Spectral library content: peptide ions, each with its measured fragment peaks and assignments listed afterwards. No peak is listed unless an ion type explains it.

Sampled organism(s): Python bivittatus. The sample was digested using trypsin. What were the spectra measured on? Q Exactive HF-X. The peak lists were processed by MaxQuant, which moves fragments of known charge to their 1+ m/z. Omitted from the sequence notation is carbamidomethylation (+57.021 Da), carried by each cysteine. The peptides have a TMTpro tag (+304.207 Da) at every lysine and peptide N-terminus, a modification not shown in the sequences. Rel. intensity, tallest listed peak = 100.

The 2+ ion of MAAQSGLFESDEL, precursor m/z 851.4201
120.081 68.4 [Imm-F]; 175.071 7.8 [int. SD-CO];
185.056 5.4 [int. SD-H2O]; 199.071 5.7 [int. ES-H2O];
203.066 26.9 [int. SD]; 217.082 12.3 [int. ES];
243.134 38.2 [y2-H2O+]; 245.077 28.8 [int. DE];
249.123 14.0 [int. FE-CO]; 258.145 5.2 [int. SGL];
261.145 6.1 [y2+]; 277.118 36.8 [int. FE];
305.214 11.6 [intact tag]; 314.098 14.5 [int. ESD-H2O];
332.109 24.3 [int. ESD]; 346.139 4.7 [int. FES-H2O];
358.161 3.9 [y3-H2O+]; 364.150 6.7 [int. FES];
408.260 5.2 [a1+]; 436.255 33.0 [b1+];
479.178 8.4 [int. FESD]; 507.292 36.7 [b2+];
550.334 4.8 [a3+]; 578.330 51.7 [b3+];
678.393 8.1 [a4+]; 706.388 72.2 [b4+];
775.409 37.1 [b5-H2O+]; 793.420 27.8 [b5+];
832.430 79.5 [b6-H2O+]; 833.418 5.1 [b6-NH3+];
935.530 27.4 [a7+]; 946.499 5.4 [b7-NH3+];
963.525 100.0 [b7+]; 1082.600 8.8 [a8+];
1110.594 21.6 [b8+]; 1239.636 13.6 [b9+]
Certainty: very high